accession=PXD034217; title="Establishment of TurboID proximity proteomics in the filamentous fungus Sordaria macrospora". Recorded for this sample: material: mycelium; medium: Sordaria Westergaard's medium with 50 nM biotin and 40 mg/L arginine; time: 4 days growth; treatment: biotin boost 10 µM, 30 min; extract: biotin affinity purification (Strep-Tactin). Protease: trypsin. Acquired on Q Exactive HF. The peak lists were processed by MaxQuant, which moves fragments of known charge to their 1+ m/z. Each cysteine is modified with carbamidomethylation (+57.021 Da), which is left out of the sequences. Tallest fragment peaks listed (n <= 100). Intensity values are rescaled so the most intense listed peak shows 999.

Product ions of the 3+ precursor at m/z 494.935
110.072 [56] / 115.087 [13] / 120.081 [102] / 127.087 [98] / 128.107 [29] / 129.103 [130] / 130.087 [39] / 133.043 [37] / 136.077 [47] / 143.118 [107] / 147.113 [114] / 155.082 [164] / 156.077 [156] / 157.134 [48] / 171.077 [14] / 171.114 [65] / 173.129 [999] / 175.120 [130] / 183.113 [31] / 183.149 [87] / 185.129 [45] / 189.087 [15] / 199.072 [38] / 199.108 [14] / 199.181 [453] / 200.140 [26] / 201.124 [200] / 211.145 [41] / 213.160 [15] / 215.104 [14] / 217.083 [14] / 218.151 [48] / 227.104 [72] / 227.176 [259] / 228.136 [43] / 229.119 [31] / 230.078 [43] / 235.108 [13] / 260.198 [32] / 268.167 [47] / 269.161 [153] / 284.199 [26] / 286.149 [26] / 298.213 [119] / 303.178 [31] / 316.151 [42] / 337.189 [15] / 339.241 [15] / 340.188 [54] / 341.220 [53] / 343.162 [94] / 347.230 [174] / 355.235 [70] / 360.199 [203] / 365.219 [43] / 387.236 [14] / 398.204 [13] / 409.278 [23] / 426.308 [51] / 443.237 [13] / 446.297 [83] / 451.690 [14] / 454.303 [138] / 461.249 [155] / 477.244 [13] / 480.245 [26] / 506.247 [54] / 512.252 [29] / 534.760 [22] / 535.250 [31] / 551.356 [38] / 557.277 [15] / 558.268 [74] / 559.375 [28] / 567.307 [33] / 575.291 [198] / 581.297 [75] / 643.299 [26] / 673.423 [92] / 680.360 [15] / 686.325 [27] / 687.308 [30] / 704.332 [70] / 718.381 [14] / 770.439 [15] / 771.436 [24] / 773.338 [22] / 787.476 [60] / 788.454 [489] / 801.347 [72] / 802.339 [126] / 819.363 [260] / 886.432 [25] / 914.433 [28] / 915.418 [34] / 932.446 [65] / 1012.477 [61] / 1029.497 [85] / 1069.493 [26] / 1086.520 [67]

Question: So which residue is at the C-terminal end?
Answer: Arginine, R.

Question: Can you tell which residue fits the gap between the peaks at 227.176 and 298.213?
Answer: The difference is 71.037, which corresponds to alanine (A), residue mass 71.037.

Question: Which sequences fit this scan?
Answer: LLAVGPLS[Formyl]ENTGQR
Conf.: 90%
Runners-up: none close

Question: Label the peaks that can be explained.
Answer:
* 175.12 = y1
* 303.18 = y2
* 360.20 = y3
* 461.25 = y4
* 575.29 = y5
* 704.33 = y6
* 819.36 = y7
* 932.45 = y8
* 1029.50 = y9
* 1086.52 = y10
* 227.18 = b2
* 298.21 = b3
* 454.30 = b5
* 551.36 = b6
* 286.15 = y2-NH3
* 443.24 = y4-H2O
* 557.28 = y5-H2O
* 558.27 = y5-NH3
* 686.33 = y6-H2O
* 687.31 = y6-NH3
* 801.35 = y7-H2O
* 802.34 = y7-NH3
* 914.43 = y8-H2O
* 915.42 = y8-NH3
* 1012.48 = y9-NH3
* 506.25 = y9-H2O(2+)
* 1069.49 = y10-NH3
* 534.76 = y10-H2O(2+)
* 535.25 = y10-NH3(2+)
* 199.18 = a2
* 426.31 = a5
* 228.14 = internal-AVG
* 268.17 = internal-GPL
* 284.20 = internal-LAV
* 341.22 = internal-LAVG

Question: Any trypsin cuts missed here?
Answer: The peptide contains none.

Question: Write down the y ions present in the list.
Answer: y1, y2, y3, y4, y5, y6, y7, y8, y9 and y10.

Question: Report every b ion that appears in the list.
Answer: b2, b3, b5 and b6.

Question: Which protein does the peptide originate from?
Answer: Pyruvate carboxylase (SMACR_05967, A0A8S8ZUM7), residues 1031 to 1044.